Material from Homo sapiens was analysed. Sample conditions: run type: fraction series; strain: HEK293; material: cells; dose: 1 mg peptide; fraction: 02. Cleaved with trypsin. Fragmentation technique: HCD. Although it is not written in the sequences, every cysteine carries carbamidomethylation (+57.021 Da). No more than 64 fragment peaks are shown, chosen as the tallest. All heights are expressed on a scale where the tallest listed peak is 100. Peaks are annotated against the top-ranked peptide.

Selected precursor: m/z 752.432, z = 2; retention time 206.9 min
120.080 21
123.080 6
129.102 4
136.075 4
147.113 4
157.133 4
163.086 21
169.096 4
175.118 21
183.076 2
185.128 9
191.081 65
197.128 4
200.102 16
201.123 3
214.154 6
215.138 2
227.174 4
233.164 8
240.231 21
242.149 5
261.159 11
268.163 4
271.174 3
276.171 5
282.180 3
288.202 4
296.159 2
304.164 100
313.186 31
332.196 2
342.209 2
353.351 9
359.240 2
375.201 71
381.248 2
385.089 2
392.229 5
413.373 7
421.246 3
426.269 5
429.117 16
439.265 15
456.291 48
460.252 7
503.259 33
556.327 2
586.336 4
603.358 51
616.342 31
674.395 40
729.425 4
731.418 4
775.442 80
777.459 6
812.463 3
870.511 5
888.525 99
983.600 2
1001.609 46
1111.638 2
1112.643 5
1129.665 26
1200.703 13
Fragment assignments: 175.118 (y1 +R) | 288.202 (y2 +L) | 359.240 (y3 +A) | 456.291 (y4 +P) | 603.358 (y5 +F) | 674.395 (y6 +A) | 775.442 (y7 +T) | 888.525 (y8 +L) | 1001.609 (y9 +I) | 1129.665 (y10 +Q) | 1200.703 (y11 +A) | 191.081 (b1 +(carb)-F) | 304.164 (b2 +L) | 375.201 (b3 +A) | 503.259 (b4 +Q) | 616.342 (b5 +I) | 729.425 (b6 +L) | 271.174 (y2-NH3) | 342.209 (y3-NH3) | 439.265 (y4-NH3) | 586.336 (y5-NH3) | 870.511 (y8-H2O) | 983.600 (y9-H2O) | 1112.643 (y10-NH3) | 556.327 (y10-H2O^2) | 812.463 (b7-H2O) | 163.086 (a1) | 276.171 (a2) | 157.133 (internal LA-CO) | 169.096 (internal PA) | 185.128 (internal LA) | 197.128 (internal LT-H2O) | 200.102 (internal AQ) | 214.154 (internal QI-CO) | 215.138 (internal LT) | 227.174 (internal IL) | 242.149 (internal QI) | 282.180 (internal PAL) | 313.186 (internal LAQ) | 426.269 (internal LAQI) | 120.080 (imm F)
Ranking:
1. (carb)-FLAQILTAFPALR (prob. 99%)
Mods: carbamylation on the N-terminus | Formula: C72H114N18O17 | Calculated monoisotopic mass: 1502.8609 Da | Share of listed intensity explained: 87% | Taxon: Homo sapiens